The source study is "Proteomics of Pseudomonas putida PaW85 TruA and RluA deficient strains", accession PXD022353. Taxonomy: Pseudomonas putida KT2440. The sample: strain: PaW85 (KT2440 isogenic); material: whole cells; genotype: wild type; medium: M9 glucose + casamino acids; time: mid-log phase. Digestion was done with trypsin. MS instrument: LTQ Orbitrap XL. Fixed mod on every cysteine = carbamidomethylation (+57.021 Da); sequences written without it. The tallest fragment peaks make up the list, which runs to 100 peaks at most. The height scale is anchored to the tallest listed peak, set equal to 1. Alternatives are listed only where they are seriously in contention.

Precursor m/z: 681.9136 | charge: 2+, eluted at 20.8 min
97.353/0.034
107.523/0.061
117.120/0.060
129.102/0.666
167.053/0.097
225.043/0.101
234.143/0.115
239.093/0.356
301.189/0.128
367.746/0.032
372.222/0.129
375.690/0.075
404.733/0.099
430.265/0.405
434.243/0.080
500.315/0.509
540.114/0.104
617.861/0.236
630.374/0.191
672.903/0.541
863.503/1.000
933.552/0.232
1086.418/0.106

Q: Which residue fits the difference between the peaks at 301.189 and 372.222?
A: The step is 71.033; alanine (A) has residue mass 71.037 and matches it.

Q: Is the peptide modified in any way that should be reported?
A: No.

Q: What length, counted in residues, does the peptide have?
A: Residue count: 13.

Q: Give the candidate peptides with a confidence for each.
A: KATAKPAHKPVSK (0.99)

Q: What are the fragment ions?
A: 234.14 [y2] | 430.27 [y4] | 863.50 [y8] | 617.86 [y12²⁺] | 301.19 [b3] | 372.22 [b4] | 500.32 [b5] | 933.55 [b9] | 129.10 [y1-H2O] | 672.90 [precursor-H2O²⁺]

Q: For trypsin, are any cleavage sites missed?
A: Cleavage did not occur after K1; the total is 1.